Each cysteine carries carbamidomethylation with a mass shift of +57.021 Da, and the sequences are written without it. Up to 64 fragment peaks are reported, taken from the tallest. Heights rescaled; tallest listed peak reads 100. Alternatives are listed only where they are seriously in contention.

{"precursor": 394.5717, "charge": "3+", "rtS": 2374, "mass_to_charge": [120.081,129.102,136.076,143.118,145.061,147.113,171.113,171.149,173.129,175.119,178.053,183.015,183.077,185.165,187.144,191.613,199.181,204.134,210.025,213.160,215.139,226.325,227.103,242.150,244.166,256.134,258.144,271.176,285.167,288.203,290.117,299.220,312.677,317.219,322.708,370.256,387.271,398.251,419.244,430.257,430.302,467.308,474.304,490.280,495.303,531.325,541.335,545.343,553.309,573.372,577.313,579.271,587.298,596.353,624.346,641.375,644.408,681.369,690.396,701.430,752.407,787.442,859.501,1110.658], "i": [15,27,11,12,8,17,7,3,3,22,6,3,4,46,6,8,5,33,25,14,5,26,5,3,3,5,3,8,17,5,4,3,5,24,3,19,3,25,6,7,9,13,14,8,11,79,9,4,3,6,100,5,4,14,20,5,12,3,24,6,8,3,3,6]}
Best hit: AGRIPEQILGK
Assignment confidence: 99%
Mods: none | Calculated monoisotopic mass: 1180.6928 Da | Error: +0.4 ppm | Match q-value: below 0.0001 | From protein: Dual specificity mitogen-activated protein kinase kinase 1 (Map2k1, Q01986) | Position in protein: 158-168 | Neutral mass: 1180.693 Da | Order taken from the database: G2-R3
Fragment assignments: 147.113: y1; 204.134: y2; 317.219: y3; 430.302: y4; 1110.658: y10; 285.167: b3; 398.251: b4; 495.303: b5; 624.346: b6; 312.677: b6 2+; 752.407: b7; 129.102: y1-H2O; 541.335: y5-NH3; 370.256: a4; 467.308: a5; 596.353: a6
Probable co-eluting peptide: SGLGSVLR, 2+, precursor 394.73. Ions: 145.061: b2; 175.119: y1; 258.144: b3; 288.203: y2; 387.271: y3; 474.304: y4; 531.325: y5; 644.408: y6; 701.430: y7

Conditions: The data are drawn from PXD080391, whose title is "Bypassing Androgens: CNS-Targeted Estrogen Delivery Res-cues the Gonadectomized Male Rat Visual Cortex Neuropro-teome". The sample comes from Rattus norvegicus. Sample conditions: strain: Brown Norway; material: visual cortex. The digestion used trypsin. Acquisition was done on Orbitrap Exploris 480.